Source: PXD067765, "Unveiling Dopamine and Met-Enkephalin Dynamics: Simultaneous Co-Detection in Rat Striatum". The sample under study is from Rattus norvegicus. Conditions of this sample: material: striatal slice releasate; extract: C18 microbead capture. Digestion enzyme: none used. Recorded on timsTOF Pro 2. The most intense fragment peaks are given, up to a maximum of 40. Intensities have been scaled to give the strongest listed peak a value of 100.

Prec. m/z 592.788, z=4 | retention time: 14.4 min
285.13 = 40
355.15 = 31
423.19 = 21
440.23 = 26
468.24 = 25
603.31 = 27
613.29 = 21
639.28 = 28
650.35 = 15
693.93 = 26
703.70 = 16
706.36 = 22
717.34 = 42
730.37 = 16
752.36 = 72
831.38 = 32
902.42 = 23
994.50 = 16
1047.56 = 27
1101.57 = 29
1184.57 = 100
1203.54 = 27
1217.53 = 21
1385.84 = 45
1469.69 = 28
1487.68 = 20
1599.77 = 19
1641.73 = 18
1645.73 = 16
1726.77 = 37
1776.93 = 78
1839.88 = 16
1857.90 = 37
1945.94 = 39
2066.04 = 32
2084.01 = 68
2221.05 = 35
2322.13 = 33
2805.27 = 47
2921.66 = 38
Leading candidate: FHPEQLITGKEDAANNYARGH
Probability: 0.99
Not ruled out: none close
PTMs: none
Calculated monoisotopic mass: 2367.1356 Da
Bond coverage: 11 of 20
Fragment ions:
y4: 440.23
y5: 603.31
y6: 717.34
y7: 831.38
y8: 902.42
y11: 1217.53
y17: 1857.90
y19: 2084.01
y20: 2221.05
b2: 285.13
b5: 639.28
b6: 752.36
y4-NH3: 423.19
y15-NH3: 1599.77
y17-H2O: 1839.88
y19-H2O: 2066.04
prec^2: 1184.57
int PEQL: 468.24